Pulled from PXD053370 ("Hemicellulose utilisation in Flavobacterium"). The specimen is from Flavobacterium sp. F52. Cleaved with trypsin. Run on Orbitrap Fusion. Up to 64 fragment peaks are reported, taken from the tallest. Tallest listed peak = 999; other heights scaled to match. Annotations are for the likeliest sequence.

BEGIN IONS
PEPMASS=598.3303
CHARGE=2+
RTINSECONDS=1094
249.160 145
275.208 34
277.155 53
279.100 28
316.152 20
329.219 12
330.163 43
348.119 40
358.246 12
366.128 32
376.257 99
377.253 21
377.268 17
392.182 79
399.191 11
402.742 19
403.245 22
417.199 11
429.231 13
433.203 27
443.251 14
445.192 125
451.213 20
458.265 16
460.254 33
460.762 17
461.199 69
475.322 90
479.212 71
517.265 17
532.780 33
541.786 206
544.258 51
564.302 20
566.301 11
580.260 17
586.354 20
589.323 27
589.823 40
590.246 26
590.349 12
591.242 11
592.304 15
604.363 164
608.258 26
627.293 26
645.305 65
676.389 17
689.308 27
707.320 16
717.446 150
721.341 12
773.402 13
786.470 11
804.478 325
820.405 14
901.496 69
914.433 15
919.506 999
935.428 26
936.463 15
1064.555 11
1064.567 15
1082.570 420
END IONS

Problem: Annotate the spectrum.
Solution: 919.506 y8, 1082.570 y9, 804.478 y7, 541.786 y9 2+, 604.363 y5, 717.446 y6, 249.160 a2, 445.192 internal-DSLE, 376.257 y3, 475.322 y4, 392.182 b3, 479.212 b4, 461.199 b4-H2O, 901.496 y8-H2O, 277.155 b2, 330.163 internal-SLE, 348.119 internal-YDS-H2O, 589.823 precursor-NH3 2+, 275.208 y2, 532.780 y9-H2O 2+, 460.254 y8 2+, 366.128 internal-YDS, 589.323 precursor-H2O 2+, 564.302 a5, 586.354 y5-H2O, 451.213 a4, 402.742 y7 2+, 1064.567 y9-H2O, 592.304 b5, 820.405 b7, 443.251 internal-LEVT, 429.231 internal-SLEV, 358.246 y3-H2O, 329.219 internal-VTK, 721.341 b6, 786.470 y7-H2O

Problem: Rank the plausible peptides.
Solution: IYDSLEVTKK - 99%

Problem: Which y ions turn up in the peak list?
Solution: y2, y3, y4, y5, y6, y7, y8 and y9.

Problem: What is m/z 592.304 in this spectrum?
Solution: The peak at m/z 592.304 is b5: the first 5 residues (IYDSL), charge 1+.